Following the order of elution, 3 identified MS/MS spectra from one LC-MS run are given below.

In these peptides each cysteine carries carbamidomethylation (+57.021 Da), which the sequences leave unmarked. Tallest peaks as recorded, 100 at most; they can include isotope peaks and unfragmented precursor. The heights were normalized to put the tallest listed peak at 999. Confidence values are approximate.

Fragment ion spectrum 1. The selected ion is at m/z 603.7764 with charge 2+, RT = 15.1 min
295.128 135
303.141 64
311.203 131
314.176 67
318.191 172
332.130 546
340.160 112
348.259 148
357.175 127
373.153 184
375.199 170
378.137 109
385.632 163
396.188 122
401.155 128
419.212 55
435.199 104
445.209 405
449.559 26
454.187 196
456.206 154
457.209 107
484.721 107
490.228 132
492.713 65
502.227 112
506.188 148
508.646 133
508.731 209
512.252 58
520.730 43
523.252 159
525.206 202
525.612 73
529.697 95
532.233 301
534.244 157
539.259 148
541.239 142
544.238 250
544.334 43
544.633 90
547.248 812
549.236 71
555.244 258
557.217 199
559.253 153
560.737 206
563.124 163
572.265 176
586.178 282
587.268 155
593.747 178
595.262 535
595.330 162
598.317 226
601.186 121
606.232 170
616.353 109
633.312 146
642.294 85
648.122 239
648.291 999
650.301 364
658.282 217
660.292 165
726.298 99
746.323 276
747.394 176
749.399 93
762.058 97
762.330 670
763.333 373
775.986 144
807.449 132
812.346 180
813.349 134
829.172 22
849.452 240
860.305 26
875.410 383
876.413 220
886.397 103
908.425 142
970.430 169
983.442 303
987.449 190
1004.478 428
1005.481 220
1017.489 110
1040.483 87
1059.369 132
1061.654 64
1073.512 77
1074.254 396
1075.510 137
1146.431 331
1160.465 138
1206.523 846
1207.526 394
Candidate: MAELNTGDGGGGK (confident, 99%)
Annotated peaks: 332.130 is b3, 357.175 is internal ELN, 373.153 is y9-NH3^2+, 375.199 is y5, 445.209 is b4, 490.228 is y6, 541.239 is b5-H2O, 547.248 is y7, 559.253 is b5, 595.262 is precursor-NH3^2+, 642.294 is b6-H2O, 648.291 is y8, 660.292 is b6, 762.330 is y9, 763.333 is y9 iso1, 875.410 is y10, 876.413 is y10 iso1, 987.449 is y11-NH3, 1004.478 is y11, 1005.481 is y11 iso1, 1075.510 is y12

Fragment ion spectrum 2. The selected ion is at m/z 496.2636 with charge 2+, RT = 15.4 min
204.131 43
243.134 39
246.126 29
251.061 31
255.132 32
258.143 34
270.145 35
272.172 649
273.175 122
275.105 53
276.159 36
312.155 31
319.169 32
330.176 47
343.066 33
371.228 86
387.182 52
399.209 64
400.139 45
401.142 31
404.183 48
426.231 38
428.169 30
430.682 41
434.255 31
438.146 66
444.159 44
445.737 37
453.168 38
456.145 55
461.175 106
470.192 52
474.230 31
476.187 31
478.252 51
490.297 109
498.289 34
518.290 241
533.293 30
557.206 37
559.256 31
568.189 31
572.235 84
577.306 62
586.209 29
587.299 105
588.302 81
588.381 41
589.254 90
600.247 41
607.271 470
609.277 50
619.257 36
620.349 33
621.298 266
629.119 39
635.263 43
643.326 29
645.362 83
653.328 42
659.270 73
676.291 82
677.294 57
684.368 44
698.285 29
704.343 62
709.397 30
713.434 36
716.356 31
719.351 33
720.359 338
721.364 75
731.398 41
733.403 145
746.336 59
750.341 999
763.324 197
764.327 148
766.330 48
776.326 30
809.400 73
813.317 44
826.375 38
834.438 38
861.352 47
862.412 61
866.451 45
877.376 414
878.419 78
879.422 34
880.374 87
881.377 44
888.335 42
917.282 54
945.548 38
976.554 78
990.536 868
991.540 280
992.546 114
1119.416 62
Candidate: LKEFSDPR (confident, 98%)
Annotated peaks: 272.172 is y2, 273.175 is y2 iso1, 371.228 is b3, 474.230 is y4, 621.298 is y5, 720.359 is b6, 721.364 is b6 iso1, 750.341 is y6

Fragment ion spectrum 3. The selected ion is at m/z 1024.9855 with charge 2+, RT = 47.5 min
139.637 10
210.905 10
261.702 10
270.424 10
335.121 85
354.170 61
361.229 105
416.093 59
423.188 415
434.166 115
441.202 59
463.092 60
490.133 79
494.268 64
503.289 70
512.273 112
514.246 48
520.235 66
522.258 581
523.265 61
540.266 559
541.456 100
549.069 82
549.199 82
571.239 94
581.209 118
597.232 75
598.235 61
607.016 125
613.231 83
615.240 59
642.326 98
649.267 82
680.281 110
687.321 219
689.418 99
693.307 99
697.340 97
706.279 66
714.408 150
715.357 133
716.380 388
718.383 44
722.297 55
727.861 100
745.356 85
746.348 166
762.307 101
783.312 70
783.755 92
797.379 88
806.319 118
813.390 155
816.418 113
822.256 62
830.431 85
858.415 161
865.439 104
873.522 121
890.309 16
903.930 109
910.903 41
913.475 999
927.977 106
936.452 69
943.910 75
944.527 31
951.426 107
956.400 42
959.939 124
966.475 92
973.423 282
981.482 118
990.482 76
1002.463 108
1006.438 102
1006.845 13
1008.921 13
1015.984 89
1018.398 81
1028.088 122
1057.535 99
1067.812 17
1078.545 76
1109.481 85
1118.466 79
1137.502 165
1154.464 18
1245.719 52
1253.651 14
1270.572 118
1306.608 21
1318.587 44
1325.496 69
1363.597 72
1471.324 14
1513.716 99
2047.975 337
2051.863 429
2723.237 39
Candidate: (pyro)-QELSVFGNDYPTPDGTAVR (probable, 90%)
Annotated peaks: 354.170 is b3, 423.188 is b4-H2O, 434.166 is internal FGND, 441.202 is b4, 503.289 is y5, 512.273 is a5, 522.258 is b5-H2O, 523.265 is b5-H2O iso1, 540.266 is b5, 746.348 is y14-H2O^2+, 816.418 is y8, 858.415 is b8, 913.475 is y9, 956.400 is b9-NH3, 973.423 is b9, 1015.984 is precursor-H2O^2+, 1118.466 is b10-H2O

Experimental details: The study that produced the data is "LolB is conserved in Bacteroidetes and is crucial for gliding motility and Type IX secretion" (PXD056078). Species: Flavobacterium johnsoniae. Protease for the digest: trypsin. Source instrument: timsTOF Pro.